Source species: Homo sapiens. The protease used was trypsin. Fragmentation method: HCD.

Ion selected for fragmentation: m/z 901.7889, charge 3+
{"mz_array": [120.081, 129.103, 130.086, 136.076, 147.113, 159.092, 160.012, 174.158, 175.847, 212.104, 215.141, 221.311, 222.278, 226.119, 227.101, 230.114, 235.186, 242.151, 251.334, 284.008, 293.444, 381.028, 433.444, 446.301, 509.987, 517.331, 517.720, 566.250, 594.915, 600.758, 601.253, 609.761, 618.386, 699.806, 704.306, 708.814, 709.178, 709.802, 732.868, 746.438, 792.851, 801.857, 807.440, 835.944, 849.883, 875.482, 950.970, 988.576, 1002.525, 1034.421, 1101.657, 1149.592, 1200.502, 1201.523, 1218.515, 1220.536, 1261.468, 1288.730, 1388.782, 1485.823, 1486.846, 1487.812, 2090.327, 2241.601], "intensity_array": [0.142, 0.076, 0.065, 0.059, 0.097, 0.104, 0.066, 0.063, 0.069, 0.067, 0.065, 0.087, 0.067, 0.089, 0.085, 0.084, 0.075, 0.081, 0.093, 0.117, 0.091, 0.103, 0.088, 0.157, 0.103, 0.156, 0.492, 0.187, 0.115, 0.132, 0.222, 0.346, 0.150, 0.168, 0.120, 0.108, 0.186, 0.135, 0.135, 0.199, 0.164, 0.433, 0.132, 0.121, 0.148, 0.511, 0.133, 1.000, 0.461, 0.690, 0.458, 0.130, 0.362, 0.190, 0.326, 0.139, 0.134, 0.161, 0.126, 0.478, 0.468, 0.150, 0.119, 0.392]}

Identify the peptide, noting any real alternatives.
TQEHAHSENPSPTWILEQTASLVK (0.99)

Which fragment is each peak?
  147.11 y(1)
  446.30 y(4)
  517.33 y(5)
  618.39 y(6)
  746.44 y(7)
  875.48 y(8)
  988.58 y(9)
  1101.66 y(10)
  1388.78 y(12)
  1485.82 y(13)
  230.11 b(2)
  704.31 b(6)
  1034.42 b(9)
  517.72 b(9)^2
  566.25 b(10)^2
  1218.52 b(11)
  609.76 b(11)^2
  708.81 b(13)^2
  801.86 b(14)^2
  129.10 y(1)-H2O
  130.09 y(1)-NH3
  215.14 y(4)-NH3^2
  212.10 b(2)-H2O
  1200.50 b(11)-H2O
  600.76 b(11)-H2O^2
  601.25 b(11)-NH3^2
  699.81 b(13)-H2O^2
  792.85 b(14)-H2O^2
  849.88 b(15)-NH3^2
  159.09 imm. W

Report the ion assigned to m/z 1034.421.
That's b(9) at m/z 1034.421, in other words the first 9 residues (TQEHAHSEN), charge 1+.

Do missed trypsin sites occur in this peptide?
Zero missed sites.

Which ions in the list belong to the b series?
b2, b6, b9, b10, b11, b13 and b14.